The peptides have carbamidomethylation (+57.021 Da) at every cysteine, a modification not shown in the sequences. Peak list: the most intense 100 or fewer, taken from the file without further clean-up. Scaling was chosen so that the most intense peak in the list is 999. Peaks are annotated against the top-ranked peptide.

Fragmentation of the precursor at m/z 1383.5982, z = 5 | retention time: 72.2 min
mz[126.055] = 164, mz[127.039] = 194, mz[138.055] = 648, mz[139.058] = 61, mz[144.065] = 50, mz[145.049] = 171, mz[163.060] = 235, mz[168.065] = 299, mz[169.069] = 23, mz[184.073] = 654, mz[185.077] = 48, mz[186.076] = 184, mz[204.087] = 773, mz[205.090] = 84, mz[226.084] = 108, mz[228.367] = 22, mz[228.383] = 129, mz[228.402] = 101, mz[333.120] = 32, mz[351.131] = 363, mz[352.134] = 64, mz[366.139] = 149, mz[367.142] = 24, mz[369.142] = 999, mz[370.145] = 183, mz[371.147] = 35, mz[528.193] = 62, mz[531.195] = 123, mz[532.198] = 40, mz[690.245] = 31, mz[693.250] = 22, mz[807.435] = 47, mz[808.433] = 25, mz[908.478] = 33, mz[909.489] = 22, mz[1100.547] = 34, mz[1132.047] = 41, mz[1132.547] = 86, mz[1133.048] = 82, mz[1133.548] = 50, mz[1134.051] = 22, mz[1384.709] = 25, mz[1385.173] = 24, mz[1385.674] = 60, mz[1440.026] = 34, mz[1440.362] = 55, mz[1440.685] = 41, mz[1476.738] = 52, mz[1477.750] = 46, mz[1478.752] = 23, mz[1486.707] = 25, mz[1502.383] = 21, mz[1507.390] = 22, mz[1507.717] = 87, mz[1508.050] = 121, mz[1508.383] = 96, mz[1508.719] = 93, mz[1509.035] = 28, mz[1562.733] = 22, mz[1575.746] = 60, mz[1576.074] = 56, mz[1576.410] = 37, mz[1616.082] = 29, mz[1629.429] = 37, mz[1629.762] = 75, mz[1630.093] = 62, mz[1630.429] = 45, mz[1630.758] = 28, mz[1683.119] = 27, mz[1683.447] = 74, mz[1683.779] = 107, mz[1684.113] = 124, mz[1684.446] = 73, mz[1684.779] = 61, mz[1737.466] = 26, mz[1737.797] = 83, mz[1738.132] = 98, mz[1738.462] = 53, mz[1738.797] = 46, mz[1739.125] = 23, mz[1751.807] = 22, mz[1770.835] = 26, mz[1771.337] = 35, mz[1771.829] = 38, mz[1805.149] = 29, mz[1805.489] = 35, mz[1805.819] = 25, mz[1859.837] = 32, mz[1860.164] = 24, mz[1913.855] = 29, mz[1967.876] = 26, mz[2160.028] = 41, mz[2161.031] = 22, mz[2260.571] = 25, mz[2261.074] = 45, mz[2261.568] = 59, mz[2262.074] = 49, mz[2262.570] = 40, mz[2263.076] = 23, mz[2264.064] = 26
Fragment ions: y7 807.435, y8 908.478, y13 1476.738, HexNAc fragment oxonium 138.055, HexNAc fragment oxonium 144.065, HexNAc-2H2O oxonium 168.065, HexNAc-H2O oxonium 186.076, HexNAc oxonium 204.087, HexHexNAc oxonium 366.139, Hex2HexNAc oxonium 528.193, HexNAc fragment oxonium isotope 139.058, HexNAc-2H2O oxonium isotope 169.069, HexNAc oxonium isotope 205.090, HexHexNAc oxonium isotope 367.142, y7 isotope 808.433, y8 isotope 909.489, y13 isotope 1477.750, y13 2nd isotope 1478.752
Peptide matches:
#1 SLNFTLTPDNFVNGSKDPMELYHGPEWVTPLATSYR with an N-glycan of about 2815 Da, composition not settled, taking the precursor as the M+2 isotope peak (0.90)
Precursor neutral mass: 6912.955 Da

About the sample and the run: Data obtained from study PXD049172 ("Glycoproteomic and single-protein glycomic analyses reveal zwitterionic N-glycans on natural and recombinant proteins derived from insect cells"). The study covers Spodoptera frugiperda and Trichoplusia ni. Qualitative glycoproteomic survey of the native N-glycoproteome of insect cell lines used for recombinant protein production, looking for non-human glycan features such as phosphorylcholine and glucuronic acid. Whole-cell tryptic digests were enriched for glycopeptides by ion-pairing HILIC, and individual fractions were analysed by LC-MS/MS. These runs are fractions of a single pooled Sf9 sample. Conditions of this sample: strain: Sf9; material: whole cell lysate; medium: IPL-41 medium without additives; time: 4 days; extract: tryptic glycopeptides, IP-HILIC enriched; fraction: IP-HILIC fraction 35. The sample was digested using trypsin. The measurements were made on Orbitrap Exploris 480.